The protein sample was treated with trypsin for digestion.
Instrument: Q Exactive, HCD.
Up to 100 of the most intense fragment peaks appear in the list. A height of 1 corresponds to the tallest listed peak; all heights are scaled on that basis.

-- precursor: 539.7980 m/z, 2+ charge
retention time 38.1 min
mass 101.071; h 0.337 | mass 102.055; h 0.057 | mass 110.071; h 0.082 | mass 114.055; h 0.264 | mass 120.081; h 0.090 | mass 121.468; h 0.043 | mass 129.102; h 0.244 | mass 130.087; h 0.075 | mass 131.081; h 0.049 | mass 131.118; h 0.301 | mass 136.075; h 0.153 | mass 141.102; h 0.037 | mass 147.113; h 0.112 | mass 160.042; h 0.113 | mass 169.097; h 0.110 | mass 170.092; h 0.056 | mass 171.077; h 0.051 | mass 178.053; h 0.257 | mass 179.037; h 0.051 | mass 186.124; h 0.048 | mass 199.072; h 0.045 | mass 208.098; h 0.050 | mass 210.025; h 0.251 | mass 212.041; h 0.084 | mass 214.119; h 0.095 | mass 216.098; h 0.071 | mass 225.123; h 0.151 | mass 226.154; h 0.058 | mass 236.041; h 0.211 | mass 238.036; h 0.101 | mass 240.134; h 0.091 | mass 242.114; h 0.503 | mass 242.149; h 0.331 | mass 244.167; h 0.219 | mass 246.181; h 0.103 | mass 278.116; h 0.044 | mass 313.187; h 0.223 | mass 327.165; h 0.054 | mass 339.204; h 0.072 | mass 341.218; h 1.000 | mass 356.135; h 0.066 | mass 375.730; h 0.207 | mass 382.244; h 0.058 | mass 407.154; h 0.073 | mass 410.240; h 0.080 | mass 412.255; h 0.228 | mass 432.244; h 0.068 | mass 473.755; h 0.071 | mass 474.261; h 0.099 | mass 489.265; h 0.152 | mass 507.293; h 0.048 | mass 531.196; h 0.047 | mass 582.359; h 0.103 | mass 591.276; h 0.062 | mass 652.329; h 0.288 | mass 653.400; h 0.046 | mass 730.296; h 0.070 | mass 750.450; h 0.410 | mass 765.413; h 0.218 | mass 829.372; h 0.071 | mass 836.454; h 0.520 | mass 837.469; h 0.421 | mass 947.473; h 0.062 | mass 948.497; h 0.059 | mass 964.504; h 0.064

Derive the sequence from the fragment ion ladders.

Taking the precursor at m/z 539.7980 with its charge of 2+, we get a neutral mass of 1077.581 Da.

For the y series, read from the C-terminus and start from water plus a proton (19.018):
y1 147.113: +128.095 = K
y2 244.167: +97.054 = P
y3 341.218: +97.051 = P
y4 412.255: +71.037 = A
y6 582.359: +170.104 = possibly A + V, or G + L/I (order not shown)
y7 653.400: +71.041 = A
y8 750.450: +97.050 = P
Going from the last y ion to the whole peptide (MH+): 328.14 = a gap, left open

b ladder from the N-terminus, baseline proton = 1.007:
b1 114.055: +113.048 = A with the terminal +42.01
b2 242.114: +128.059 = Q

Joining the ladders at b 242.114 and y 750.450: 87.03 = S

From these steps alone: [+42.0106]-AQSPA[170.104]APPK.

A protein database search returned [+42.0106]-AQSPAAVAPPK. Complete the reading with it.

170.104: AV, 170.106 by calculation
The whole peptide comes to 1077.582 Da, against 1077.581 measured.

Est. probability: 99%
Interpreted peaks: 101.07 -> Q immonium | 114.06 -> b1 | 129.10 -> y1-H2O | 130.09 -> y1-NH3 | 147.11 -> y1 | 214.12 -> a2 | 226.15 -> y2-H2O | 240.13 -> int. PAA | 242.11 -> b2 | 244.17 -> y2 | 327.17 -> int. SPAA | 339.20 -> int. PAAV | 341.22 -> y3 | 375.73 -> y8²⁺ | 410.24 -> y9-H2O²⁺ | 412.26 -> y4 | 507.29 -> int. PAAVAP | 582.36 -> y6 | 653.40 -> y7 | 750.45 -> y8
Likely co-fragmented peptide: IQALYGGEVK (2+, m/z 539.30): 242.15 -> b2 | 246.18 -> y2 | 313.19 -> b3 | 432.24 -> y4 | 489.27 -> y5 | 652.33 -> y6 | 765.41 -> y7 | 836.45 -> y8 | 964.50 -> y9